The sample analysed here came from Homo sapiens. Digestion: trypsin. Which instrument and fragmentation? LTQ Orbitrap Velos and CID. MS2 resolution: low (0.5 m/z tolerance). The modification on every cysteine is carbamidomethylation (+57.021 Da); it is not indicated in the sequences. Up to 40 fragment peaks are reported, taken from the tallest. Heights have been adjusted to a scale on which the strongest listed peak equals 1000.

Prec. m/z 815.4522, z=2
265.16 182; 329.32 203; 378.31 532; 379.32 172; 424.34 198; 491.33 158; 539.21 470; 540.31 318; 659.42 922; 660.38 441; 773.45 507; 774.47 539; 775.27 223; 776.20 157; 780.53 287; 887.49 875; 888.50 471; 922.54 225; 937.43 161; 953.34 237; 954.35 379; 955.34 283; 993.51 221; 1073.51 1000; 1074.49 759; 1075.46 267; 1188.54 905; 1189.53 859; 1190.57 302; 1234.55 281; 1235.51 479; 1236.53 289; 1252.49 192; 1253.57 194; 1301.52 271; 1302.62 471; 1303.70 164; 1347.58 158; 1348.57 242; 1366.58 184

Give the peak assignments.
{"y2": 265.16, "b3": 329.32, "y3": 378.31, "y3 iso1": 379.32, "b4-H2O": 424.34, "y4": 491.33, "b5-H2O": 539.21, "y6": 659.42, "y6 iso1": 660.38, "y7": 773.45, "y8": 887.49, "y8 iso1": 888.50, "b8-H2O": 953.34, "y9": 1073.51, "y9 iso1": 1074.49, "y10": 1188.54, "y10 iso1": 1189.53, "b11-H2O": 1234.55, "b11": 1252.49, "y11": 1301.52, "b12-H2O": 1347.58, "b12-NH3": 1348.57}

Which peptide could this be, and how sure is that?
QSLIDWNNPAIINK(+4.03)
Chance of being right: 99%

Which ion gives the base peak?
m/z 1073.51: y9, the last 9 residues (WNNPAIINK), charge 1+.